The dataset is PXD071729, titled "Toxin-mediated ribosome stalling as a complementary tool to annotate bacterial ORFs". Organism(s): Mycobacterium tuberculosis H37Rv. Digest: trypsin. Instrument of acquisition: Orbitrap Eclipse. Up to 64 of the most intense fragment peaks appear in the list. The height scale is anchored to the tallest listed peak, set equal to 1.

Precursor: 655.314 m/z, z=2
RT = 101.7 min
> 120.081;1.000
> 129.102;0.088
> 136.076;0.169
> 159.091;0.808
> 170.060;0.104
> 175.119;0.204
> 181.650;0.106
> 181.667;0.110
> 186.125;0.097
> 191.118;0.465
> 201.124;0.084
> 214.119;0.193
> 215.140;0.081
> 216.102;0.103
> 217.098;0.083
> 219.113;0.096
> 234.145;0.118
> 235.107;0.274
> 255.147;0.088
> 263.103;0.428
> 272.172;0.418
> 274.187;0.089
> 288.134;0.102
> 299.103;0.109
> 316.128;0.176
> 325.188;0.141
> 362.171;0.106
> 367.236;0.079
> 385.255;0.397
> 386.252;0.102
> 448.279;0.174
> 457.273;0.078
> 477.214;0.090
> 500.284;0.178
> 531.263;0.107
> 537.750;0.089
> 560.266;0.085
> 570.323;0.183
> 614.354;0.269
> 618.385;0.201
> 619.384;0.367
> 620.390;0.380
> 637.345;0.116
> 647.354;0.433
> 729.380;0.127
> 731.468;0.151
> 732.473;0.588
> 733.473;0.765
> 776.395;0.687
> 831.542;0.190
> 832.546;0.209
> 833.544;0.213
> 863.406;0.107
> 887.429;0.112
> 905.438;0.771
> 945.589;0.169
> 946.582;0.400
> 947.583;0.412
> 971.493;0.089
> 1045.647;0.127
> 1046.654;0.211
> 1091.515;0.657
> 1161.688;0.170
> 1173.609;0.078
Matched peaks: 120.081: F immonium, 159.091: W immonium, 175.119: y1, 191.118: a2, 219.113: b2, 235.107: int(FD-CO), 255.147: y2-NH3, 263.103: int(FD), 272.172: y2, 288.134: int(WE-CO), 316.128: int(WE), 385.255: y3, 500.284: y4, 537.750: y8-NH3++, 647.354: y5, 776.395: y6, 887.429: y7-H2O, 905.438: y7, 1091.515: y8
Peptide: AFWEEFDIPR
Reliability: 0.99
Lower-ranked matches: none in contention
Elemental formula: C63H84N14O17
Monoisotopic mass: 1308.6139 Da
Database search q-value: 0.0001
From protein: Uncharacterized protein Rv0885 (Rv0885, P9WKQ5)
Residues: 262-271
Protein's organism: Mycobacterium tuberculosis